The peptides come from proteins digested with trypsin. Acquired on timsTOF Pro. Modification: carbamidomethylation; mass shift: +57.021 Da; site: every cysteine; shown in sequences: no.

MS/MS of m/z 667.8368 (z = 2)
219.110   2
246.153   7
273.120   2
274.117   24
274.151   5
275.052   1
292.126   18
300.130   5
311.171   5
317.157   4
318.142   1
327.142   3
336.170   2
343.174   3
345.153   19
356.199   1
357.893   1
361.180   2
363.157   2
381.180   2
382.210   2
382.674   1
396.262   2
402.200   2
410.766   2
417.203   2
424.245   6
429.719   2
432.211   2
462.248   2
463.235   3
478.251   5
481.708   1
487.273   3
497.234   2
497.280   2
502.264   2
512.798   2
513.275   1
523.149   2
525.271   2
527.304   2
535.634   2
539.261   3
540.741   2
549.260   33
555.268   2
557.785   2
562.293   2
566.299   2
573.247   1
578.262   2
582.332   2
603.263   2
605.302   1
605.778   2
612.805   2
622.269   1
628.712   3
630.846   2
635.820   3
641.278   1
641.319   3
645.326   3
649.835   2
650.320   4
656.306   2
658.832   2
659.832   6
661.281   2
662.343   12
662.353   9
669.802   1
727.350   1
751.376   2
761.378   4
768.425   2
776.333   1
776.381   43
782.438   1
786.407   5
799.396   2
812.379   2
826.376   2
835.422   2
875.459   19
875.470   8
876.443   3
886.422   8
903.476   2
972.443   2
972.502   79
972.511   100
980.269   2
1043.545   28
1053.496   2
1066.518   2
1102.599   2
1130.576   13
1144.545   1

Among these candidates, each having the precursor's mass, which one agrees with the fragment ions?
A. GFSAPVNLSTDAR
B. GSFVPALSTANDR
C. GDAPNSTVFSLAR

A, sequence GFSAPVNLSTDAR. b and y ion matches: 11 for A, 3 for B and 1 for C.

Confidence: almost certain
Assignments: 246.153 (y2), 274.117 (b3-H2O), 292.126 (b3), 311.171 (internal-PVN), 343.174 (y3-H2O), 345.153 (b4-H2O), 361.180 (y3), 363.157 (b4), 382.210 (internal-APVN), 429.719 (y8-NH3 2+), 478.251 (y9-NH3 2+), 513.275 (y10-H2O 2+), 549.260 (y5), 645.326 (y6-NH3), 656.306 (b7-NH3), 658.832 (p-H2O 2+), 662.343 (y6), 776.381 (y7), 786.407 (b8), 875.459 (y8), 972.511 (y9), 1043.545 (y10), 1130.576 (y11)